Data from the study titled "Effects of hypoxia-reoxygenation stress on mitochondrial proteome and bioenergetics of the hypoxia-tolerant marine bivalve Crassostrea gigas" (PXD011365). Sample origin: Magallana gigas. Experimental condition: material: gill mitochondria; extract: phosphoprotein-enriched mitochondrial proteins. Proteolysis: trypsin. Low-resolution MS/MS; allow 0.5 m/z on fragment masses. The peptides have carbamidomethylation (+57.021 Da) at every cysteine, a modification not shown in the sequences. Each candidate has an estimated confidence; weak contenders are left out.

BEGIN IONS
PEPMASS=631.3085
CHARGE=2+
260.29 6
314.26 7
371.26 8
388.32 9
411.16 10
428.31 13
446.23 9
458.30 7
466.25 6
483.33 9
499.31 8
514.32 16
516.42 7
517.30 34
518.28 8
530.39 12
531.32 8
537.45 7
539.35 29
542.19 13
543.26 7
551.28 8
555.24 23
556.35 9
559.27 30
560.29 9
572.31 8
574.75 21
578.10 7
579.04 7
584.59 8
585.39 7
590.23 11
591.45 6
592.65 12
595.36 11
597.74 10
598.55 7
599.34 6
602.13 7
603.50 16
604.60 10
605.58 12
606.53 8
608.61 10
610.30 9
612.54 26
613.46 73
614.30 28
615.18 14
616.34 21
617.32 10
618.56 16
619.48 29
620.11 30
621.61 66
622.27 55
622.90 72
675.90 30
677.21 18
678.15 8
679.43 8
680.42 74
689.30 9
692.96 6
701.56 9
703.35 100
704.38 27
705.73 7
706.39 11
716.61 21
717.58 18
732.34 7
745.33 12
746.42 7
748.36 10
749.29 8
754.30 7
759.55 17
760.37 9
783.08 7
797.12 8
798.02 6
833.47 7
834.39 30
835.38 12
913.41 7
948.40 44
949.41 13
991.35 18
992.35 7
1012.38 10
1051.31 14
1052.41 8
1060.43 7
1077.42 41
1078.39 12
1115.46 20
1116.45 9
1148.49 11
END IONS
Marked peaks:
ion	m/z
y2	260.29
y3	388.32
y4	517.30
y6	703.35
y7	834.39
y8	948.40
y9	1077.42
y9++	539.35
y10	1148.49
y10++	574.75
b3	314.26
b4	428.31
b5	559.27
b7	745.33
b10	1115.46
y3-NH3	371.26
y4-H2O	499.31
y9-NH3	1060.43
b4-NH3	411.16
b5-NH3	542.19
precursor-H2O++	622.27
y4 iso1	518.28
b5 iso1	560.29
y6 iso1	704.38
b7 iso1	746.42
y7 iso1	835.38
y8 iso1	949.41
y9 iso1	1078.39
b10 iso1	1116.45
Top hit: IAENMADEQIK - confident
Mods: none
Elemental formula: C52H88N14O20S
Calculated mass: 1260.6020 Da
Error: +0.4 ppm
Matched intensity: 36%